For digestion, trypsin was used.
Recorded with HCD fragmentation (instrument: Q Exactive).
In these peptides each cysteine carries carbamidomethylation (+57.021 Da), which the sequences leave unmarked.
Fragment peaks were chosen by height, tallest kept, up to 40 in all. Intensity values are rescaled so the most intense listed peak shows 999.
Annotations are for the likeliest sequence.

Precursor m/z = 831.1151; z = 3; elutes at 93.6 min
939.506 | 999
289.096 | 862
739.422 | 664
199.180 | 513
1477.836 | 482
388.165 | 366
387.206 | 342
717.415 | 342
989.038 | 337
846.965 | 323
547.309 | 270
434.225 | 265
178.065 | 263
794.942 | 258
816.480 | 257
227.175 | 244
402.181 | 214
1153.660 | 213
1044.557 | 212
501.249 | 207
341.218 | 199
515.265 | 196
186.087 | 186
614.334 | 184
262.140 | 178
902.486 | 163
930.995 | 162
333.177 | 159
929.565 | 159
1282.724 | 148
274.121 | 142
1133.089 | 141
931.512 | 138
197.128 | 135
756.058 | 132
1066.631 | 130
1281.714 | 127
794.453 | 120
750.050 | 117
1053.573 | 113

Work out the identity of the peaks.
- 262.14: y2+
- 333.18: y3+
- 434.23: y4+
- 547.31: y5+
- 717.42: y7+
- 816.48: y8+
- 929.57: y9+
- 1066.63: y10+
- 1153.66: y11+
- 1281.71: y12+
- 1477.84: y14+
- 739.42: y14++
- 846.97: y16++
- 939.51: y18++
- 989.04: y19++
- 1133.09: y21++
- 227.18: b2+
- 387.21: b3+
- 515.27: b4+
- 614.33: b5+
- 794.45: y15-H2O++
- 794.94: y15-NH3++
- 902.49: y17-NH3++
- 931.00: y18-NH3++
- 1044.56: y20-NH3++
- 199.18: a2+
- 186.09: int(GQ)
- 197.13: int(PV)
- 274.12: int(LC)
- 289.10: int(CQ)
- 388.17: int(CQV)
- 402.18: int(LCQ)
- 501.25: int(LCQV)
- 1282.72: y12+ iso1

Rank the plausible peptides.
ILCQVGQSQPVQSHLVGILTADK - confident

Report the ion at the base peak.
The peak at m/z 939.506 is assigned to y18++, which represents the last 18 residues (GQSQPVQSHLVGILTADK), charge 2+.

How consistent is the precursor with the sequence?
theoretical_mz=831.1161; error=-1.2 ppm.

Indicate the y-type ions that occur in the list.
y2, y3, y4, y5, y7, y8, y9, y10, y11, y12, y14, y16, y18, y19 and y21.

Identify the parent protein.
Nuclear pore complex protein Nup205 (NEMVEDRAFT_v1g137206, A7SXW2), residues 909 to 931.